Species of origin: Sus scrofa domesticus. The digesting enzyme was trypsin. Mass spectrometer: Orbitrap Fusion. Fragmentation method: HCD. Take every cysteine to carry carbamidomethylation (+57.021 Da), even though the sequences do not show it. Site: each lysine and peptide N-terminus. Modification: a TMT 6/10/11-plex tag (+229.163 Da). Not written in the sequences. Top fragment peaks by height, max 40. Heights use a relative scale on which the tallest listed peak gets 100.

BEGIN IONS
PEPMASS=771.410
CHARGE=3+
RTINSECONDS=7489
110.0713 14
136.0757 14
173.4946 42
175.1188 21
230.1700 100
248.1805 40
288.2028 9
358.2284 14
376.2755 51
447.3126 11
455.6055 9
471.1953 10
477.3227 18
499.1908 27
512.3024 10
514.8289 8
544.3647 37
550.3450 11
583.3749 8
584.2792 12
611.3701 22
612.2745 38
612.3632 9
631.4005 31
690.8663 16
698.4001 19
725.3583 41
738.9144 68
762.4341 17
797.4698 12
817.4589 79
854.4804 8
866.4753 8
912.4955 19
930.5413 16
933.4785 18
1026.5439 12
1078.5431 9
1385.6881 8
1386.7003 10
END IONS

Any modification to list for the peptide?
Yes, this peptide carries oxidation on M9.

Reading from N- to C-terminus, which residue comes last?
Lysine (K).

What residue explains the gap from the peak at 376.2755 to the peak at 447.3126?
For a gap of 71.0371, the match is alanine (A), with residue mass 71.0371.

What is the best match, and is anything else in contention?
GAPGVSVDM[Oxidation]NITYMSPAK
Assignment confidence: 0.90

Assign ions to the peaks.
y_1+ at 376.2755, y_2+ at 447.3126, y_3+ at 544.3647, y_4+ at 631.4005, y_5+ at 762.4341, y_7+ at 1026.5439, b_2+ at 358.2284, b_4+ at 512.3024, b_5+ at 611.3701, b_6+ at 698.4001, b_7+ at 797.4698, b_8+ at 912.4955, a_5+ at 583.3749, Y immonium at 136.0757, cleaved tag at 230.1700